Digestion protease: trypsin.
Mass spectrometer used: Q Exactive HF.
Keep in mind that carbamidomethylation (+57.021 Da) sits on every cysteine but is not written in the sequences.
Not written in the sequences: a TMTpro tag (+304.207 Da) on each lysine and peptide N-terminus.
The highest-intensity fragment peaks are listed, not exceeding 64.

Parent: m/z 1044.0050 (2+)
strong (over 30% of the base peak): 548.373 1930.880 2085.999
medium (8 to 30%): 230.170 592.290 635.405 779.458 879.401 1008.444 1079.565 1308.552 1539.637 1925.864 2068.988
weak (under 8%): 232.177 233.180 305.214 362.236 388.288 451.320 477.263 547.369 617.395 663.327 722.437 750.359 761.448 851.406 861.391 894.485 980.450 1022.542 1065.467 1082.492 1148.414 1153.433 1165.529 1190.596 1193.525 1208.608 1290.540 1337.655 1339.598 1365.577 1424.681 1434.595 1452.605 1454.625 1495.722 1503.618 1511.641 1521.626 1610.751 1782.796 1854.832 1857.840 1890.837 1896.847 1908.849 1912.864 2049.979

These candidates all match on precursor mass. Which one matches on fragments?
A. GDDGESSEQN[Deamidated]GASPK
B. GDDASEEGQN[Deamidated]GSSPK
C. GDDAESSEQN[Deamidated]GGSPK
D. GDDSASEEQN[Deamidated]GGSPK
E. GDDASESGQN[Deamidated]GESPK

B

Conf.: firm
Fragment assignments:
- 548.373: y2
- 779.458: y5
- 1308.552: b10
- 592.290: b3
- 1008.444: b7
- 1079.565: y8
- 635.405: y3
- 879.401: b6
- 1539.637: b13
- 477.263: b2
- 663.327: b4
- 1193.525: b9
- 894.485: y6
- 1521.626: b13-H2O
- 1452.605: b12
- 1495.722: y12
- 750.359: b5
- 1208.608: y9
- 451.320: y1
- 1065.467: b8
- 305.214: tag ion
- 722.437: y4
- 1365.577: b11
- 1610.751: y13
- 1434.595: b12-H2O
- 1424.681: y11
- 1511.641: a13
- 1337.655: y10
- 362.236: b1
- 851.406: a6
- 980.450: a7
- 1022.542: y7
- 1165.529: a9
- 861.391: b6-H2O
- 1290.540: b10-H2O
- 1190.596: y9-H2O
- 761.448: y5-H2O
- 617.395: y3-H2O